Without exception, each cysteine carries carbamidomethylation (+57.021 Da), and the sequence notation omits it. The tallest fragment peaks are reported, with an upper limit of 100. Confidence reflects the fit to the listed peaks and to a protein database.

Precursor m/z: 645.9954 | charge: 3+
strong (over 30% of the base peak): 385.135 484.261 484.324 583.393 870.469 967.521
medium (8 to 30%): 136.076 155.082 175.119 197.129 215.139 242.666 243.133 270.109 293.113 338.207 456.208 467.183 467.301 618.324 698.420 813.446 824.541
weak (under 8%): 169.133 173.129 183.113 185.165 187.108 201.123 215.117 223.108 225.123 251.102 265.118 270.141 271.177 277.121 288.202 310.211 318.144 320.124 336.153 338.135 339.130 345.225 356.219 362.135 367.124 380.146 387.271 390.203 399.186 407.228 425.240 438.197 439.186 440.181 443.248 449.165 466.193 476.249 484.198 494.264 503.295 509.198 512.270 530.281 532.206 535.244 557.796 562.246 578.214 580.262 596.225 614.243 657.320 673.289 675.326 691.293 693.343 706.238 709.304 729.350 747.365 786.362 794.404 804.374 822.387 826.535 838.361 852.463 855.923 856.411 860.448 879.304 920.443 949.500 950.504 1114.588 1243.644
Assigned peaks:
* 484.32 = y4
* 967.52 = y9
* 870.47 = y8
* 583.39 = y5
* 385.14 = int PGDD
* 484.26 = y9 2+
* 215.14 = a2
* 698.42 = y6
* 175.12 = y1
* 813.45 = y7
* 243.13 = b2
* 270.11 = int PGD
* 136.08 = immonium Y
* 242.67 = y4 2+
* 197.13 = int VP
* 293.11 = int YE
* 338.21 = b3-H2O
* 155.08 = int PG
* 467.30 = y4-NH3
* 320.12 = int SSY-H2O
* 425.24 = b4-H2O
* 747.37 = y13 2+
* 380.15 = int SYE
* 288.20 = y2
* 251.10 = int SY
* 223.11 = int SY-CO
* 557.80 = y10 2+
* 1114.59 = y10
* 804.37 = b7-H2O
* 271.18 = y2-NH3
* 387.27 = y3
* 225.12 = b2-H2O
* 440.18 = int YEF
* 512.27 = b5-H2O
* 310.21 = int PVI
* 822.39 = b7
* 675.33 = b6-H2O
* 201.12 = int LS
* 169.13 = int VP-CO
* 362.14 = int SYE-H2O
* 356.22 = b3
* 338.14 = int SSY
* 693.34 = b6
* 265.12 = int YE-CO
* 852.46 = y8-H2O
* 407.23 = y7 2+
* 173.13 = int LS-CO
* 950.50 = y9-NH3
* 443.25 = b4
* 949.50 = y9-H2O
* 1243.64 = y11
* 530.28 = b5
* 183.11 = int LS-H2O
Peptide call: ELLSSYEFPGDDVPVIR, 99%
PTMs: none
Chemical formula: C88H134N20O29
Calculated monoisotopic mass: 1934.9626 Da
Precursor error: +0.9 ppm
Intensity explained: 81%
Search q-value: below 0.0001
Residues the ladder does not order: E1-L2

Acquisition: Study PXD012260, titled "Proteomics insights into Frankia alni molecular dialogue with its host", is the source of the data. Origin (species): Frankia alni ACN14a. Recorded for this sample: strain: ACN14a. Digest: trypsin. Tandem mass spectra were obtained on Q Exactive.